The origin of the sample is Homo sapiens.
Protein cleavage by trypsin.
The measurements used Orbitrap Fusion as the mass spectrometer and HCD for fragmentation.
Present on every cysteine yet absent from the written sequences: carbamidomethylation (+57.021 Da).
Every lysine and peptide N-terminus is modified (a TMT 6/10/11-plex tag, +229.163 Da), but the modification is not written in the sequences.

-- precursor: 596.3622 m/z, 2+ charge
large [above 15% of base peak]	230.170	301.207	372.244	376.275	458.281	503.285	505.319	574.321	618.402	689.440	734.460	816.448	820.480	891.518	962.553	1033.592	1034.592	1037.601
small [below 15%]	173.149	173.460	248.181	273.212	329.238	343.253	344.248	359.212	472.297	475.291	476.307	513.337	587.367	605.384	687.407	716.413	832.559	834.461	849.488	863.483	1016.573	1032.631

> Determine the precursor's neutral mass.
1190.710 Da, where the mass equals 2 times (m/z − 1.00728).

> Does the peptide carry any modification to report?
No.

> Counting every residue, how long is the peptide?
7 residues long.

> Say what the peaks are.
230.170 whole tag; 273.212 a1; 301.207 b1; 344.248 a2; 372.244 b2; 376.275 y1; 475.291 a3; 503.285 b3; 505.319 y2; 574.321 b4; 618.402 y3; 687.407 b5; 689.440 y4; 816.448 b6; 820.480 y5; 891.518 y6

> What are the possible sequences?
AAMALEK
Assignment confidence: 0.99

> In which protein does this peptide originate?
Ferritin light chain (FTL, P02792), residues 99 to 105.